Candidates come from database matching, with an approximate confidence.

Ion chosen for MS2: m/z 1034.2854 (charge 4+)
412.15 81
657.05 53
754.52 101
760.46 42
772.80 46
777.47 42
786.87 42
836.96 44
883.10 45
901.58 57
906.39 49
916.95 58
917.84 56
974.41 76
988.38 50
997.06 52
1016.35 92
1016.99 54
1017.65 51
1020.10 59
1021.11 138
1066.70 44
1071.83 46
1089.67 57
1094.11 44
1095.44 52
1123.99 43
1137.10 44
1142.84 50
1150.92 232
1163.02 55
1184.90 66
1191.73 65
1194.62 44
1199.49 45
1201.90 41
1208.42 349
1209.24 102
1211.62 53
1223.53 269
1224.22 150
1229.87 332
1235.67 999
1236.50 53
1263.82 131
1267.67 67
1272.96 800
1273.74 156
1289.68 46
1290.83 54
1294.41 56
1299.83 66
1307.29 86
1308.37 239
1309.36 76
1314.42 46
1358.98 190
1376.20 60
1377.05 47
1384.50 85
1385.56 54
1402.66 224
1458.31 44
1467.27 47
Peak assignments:
1150.92	y21^2
1208.42	y22^2 +D
1272.96	y23^2 +E
1308.37	y24^2 +A
1358.98	y25^2 +T
1402.66	y26^2 +S
1235.67	y34^3
1307.29	y36^3 +TI
1089.67	b20^2
1211.62	y11-H2O
1016.35	y28-H2O^3
412.15	b4-H2O
Plausible peptides:
#1 NTTIPVTKSQIFSTAEDNQ[Deamidated]TEVTISVVQGERQLAADNK	35%
#2 NTTIPVTKSQIFSTAEDNQTEVTISVVQGERQLAADN[Deamidated]K	10%
#3 NTTIPVTKSQIFSTAEDNQTEVTISVVQGERQLAADNK via the M+1 peak	10%
#4 NTTIPVTKSQIFSTAEDN[Deamidated]QTEVTISVVQGERQLAADNK	10%
#5 anything else	35%
Precursor neutral mass: 4133.112 Da

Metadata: Organisms in this study: Mesomycoplasma hyopneumoniae J and Mesomycoplasma hyopneumoniae 7448. The study compares proteome responses to heat and oxidative stress between a pathogenic (7448) and a non-pathogenic (J) strain of Mycoplasma hyopneumoniae. Cultures of each strain were grown under control or stress conditions, with biological replicates each analysed twice by LC-MS/MS. Recorded for this sample: strain: 7448; treatment: control (no stress). The peptides result from digestion with trypsin. MS/MS on LTQ Orbitrap Elite, fragmentation by CID. Fragment m/z values are accurate only to about 0.5.